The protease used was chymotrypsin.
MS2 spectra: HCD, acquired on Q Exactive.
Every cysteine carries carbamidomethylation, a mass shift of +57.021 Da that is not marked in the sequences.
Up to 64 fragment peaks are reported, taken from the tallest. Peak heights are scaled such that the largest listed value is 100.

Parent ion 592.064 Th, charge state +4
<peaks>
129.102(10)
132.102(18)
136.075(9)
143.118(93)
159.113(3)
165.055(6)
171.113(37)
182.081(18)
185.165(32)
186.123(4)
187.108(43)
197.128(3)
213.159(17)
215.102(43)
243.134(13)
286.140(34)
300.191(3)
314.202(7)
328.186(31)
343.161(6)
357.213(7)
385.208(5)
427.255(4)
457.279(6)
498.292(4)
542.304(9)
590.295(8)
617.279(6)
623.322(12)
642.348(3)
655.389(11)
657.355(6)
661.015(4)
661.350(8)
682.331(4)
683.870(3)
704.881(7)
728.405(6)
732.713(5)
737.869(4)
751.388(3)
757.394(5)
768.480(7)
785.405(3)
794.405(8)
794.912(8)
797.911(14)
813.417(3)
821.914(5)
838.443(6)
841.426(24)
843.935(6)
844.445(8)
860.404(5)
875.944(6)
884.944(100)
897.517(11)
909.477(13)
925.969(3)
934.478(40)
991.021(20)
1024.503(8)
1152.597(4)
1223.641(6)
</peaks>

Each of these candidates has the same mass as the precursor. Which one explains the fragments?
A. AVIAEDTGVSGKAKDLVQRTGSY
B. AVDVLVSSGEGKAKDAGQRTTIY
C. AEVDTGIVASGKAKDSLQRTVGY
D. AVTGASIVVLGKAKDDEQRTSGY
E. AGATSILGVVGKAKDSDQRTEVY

Option B.

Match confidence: 99%
Fragment ions:
136.08,immonium Y
143.12,a2
159.11,int. VS-CO
171.11,b2
182.08,y1
185.17,int. VL-CO
186.12,int. GK
187.11,int. VS
213.16,int. VL
215.10,int. VD
286.14,b3
300.19,int. LVS
328.19,int. DVL
357.21,a4
385.21,b4
427.26,int. VDVL
498.29,b5
590.30,y17³⁺
623.32,y18³⁺
661.02,y19³⁺
661.35,y19³⁺ isotope
704.88,y13²⁺
797.91,y15²⁺
838.44,y7
841.43,y16²⁺
875.94,y17-H2O²⁺
884.94,y17²⁺
909.48,y8
925.97,y18-NH3²⁺
934.48,y18²⁺
991.02,y19²⁺
1024.50,y9
1152.60,y10
1223.64,y11